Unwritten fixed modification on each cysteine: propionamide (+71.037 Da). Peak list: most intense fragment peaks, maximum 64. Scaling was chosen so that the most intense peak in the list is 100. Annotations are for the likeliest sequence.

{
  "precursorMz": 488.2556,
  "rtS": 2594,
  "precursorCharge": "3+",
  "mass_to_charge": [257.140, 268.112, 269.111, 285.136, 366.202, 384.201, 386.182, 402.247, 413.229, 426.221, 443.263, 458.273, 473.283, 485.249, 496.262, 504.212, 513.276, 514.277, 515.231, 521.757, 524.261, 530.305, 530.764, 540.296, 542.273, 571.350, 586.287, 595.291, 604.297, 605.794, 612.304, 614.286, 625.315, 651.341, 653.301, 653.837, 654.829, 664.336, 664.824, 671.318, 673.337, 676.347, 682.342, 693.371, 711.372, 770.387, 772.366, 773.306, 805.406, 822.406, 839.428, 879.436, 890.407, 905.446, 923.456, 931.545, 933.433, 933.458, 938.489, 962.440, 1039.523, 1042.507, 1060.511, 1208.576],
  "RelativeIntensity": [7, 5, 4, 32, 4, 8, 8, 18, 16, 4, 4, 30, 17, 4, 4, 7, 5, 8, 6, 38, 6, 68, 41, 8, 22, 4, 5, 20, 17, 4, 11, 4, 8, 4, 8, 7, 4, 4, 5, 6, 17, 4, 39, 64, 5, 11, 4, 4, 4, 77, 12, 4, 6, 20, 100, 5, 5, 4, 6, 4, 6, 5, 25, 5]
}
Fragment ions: 257.14 (y5-17^2), 285.14 (int. FH), 384.20 (int. VFH), 386.18 (int. FHT), 402.25 (y3), 473.28 (y4), 485.25 (int. VFHT), 513.28 (y5-17), 521.76 (y9-18^2), 530.31 (y5), 530.76 (y9^2), 540.30 (b5), 595.29 (y10-18^2), 604.30 (y10^2), 653.84 (y11^2), 673.34 (y12-18^2), 676.35 (y6-17), 682.34 (y12^2), 693.37 (y6), 770.39 (b7), 822.41 (y7), 905.45 (y8-18), 923.46 (y8), 933.46 (b8), 1042.51 (y9-18), 1060.51 (y9)
ID: VGVFHTEYGALNR (prob. 0.99)
Modifications: none | Molecular formula: C66H99N19O19 | Matched intensity: 72% | Backbone bonds with an ion: 10 of 12 | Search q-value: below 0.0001 | Protein: Protein NipSnap homolog 3A (NIPSNAP3A, Q9UFN0) | Protein positions: 181-193 | Organism: Homo sapiens | Specificity: one end was not made by the enzyme | Residues whose order the peaks leave open: L11-R13

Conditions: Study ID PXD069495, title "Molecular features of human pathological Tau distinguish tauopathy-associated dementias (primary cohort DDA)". The biological material was derived from Homo sapiens. Conditions of this sample: material: cerebral cortex; clinical group: Alzheimer disease; extract: sarkosyl-insoluble fraction. The proteins had been digested by trypsin. Which instrument? timsTOF Pro.